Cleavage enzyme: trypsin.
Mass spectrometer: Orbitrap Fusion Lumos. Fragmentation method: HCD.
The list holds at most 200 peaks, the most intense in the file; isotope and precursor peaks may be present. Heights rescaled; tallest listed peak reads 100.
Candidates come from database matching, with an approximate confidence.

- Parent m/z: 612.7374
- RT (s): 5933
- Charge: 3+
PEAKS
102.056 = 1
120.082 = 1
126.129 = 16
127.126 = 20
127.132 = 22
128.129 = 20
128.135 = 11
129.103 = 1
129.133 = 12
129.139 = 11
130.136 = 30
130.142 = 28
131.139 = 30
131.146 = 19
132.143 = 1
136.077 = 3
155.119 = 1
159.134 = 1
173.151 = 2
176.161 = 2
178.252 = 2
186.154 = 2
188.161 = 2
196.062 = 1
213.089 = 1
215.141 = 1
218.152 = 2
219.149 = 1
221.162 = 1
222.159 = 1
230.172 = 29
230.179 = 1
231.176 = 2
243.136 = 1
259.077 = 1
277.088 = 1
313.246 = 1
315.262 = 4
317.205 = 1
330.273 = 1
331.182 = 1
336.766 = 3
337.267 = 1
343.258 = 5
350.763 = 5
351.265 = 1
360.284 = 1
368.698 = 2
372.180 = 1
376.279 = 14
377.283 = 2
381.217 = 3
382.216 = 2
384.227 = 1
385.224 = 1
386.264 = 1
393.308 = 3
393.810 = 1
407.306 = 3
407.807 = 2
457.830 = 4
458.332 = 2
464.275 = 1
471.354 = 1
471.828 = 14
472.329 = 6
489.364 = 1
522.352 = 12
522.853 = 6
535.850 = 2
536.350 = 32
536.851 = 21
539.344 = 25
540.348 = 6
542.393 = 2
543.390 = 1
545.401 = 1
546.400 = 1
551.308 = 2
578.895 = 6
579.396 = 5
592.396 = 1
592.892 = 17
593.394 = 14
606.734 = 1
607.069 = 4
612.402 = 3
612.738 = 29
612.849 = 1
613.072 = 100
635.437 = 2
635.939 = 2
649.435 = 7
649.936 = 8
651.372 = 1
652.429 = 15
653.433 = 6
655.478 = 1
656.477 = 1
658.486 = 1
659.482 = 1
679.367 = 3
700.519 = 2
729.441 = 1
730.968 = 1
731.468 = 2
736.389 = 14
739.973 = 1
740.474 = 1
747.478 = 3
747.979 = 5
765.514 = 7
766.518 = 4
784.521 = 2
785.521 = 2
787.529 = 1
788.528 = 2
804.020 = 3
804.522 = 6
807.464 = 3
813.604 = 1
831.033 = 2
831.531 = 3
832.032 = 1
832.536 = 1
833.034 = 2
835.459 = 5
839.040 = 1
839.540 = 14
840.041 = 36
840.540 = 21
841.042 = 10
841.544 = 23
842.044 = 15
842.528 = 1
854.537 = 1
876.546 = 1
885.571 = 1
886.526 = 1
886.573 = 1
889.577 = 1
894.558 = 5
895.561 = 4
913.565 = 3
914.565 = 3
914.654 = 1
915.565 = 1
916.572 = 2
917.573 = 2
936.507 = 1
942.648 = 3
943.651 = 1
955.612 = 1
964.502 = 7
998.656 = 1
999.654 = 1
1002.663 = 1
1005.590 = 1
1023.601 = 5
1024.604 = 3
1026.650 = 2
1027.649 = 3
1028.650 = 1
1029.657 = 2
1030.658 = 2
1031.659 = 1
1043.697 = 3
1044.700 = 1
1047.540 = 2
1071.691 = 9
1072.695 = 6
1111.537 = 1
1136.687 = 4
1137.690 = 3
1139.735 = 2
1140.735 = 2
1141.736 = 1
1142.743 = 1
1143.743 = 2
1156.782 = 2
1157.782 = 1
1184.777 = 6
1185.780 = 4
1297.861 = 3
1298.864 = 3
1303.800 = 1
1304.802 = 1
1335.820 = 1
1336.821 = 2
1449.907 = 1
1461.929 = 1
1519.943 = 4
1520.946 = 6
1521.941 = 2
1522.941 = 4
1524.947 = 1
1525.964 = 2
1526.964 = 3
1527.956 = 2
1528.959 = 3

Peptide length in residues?
Its length is 9 residues.

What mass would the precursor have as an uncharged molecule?
By the relation M = (m/z − 1.00728) × 3, M is 1835.190 Da.

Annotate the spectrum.
y1 at 376.279, y2 at 539.344, y3 at 652.429, y4 at 765.514, y5 at 894.558, y6 at 1023.601, y7 at 1136.687, y8^2+ at 747.478, b1 at 343.258, b2 at 700.519, b2^2+ at 350.763, b3 at 813.604, b3^2+ at 407.306, b4 at 942.648, b4^2+ at 471.828, b5 at 1071.691, b5^2+ at 536.350, b6 at 1184.777, b6^2+ at 592.892, b7 at 1297.861, b7^2+ at 649.435, b8^2+ at 730.968, y5-H2O at 876.546, y6-H2O at 1005.590, a1 at 315.262, a4 at 914.654, a5 at 1043.697, a6 at 1156.782, prec-H2O^3+ at 606.734, prec^3+ at 612.738, internal-LEE at 372.180, internal-K[TMT6plex]LEE at 729.441, immonium E at 102.056, immonium Y at 136.077, tag ion at 230.172, reporter ion at 126.129, reporter ion at 127.126, reporter ion at 127.132, reporter ion at 128.129, reporter ion at 128.135, reporter ion at 129.133, reporter ion at 129.139, reporter ion at 130.136, reporter ion at 130.142, reporter ion at 131.139, reporter ion at 131.146, reporter ion M+1 at 132.143, tag ion M+1 at 231.176, b2^2+ M+1 at 351.265, y1 M+1 at 377.283, b3^2+ M+1 at 407.807, b4^2+ M+1 at 472.329, b5^2+ M+1 at 536.851, y2 M+1 at 540.348, b6^2+ M+1 at 593.394, b7^2+ M+1 at 649.936, y3 M+1 at 653.433, y8^2+ M+1 at 747.979, y4 M+1 at 766.518, y5 M+1 at 895.561, b4 M+1 at 943.651, y6 M+1 at 1024.604, a5 M+1 at 1044.700, b5 M+1 at 1072.695, y7 M+1 at 1137.690, a6 M+1 at 1157.782, b6 M+1 at 1185.780, b7 M+1 at 1298.864

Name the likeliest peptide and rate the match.
[TMT6plex]-LK[TMT6plex]LEEIIYK[TMT6plex]
Conf.: 0.99

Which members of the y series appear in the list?
y1, y2, y3, y4, y5, y6, y7 and y8.

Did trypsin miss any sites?
1, namely after K2.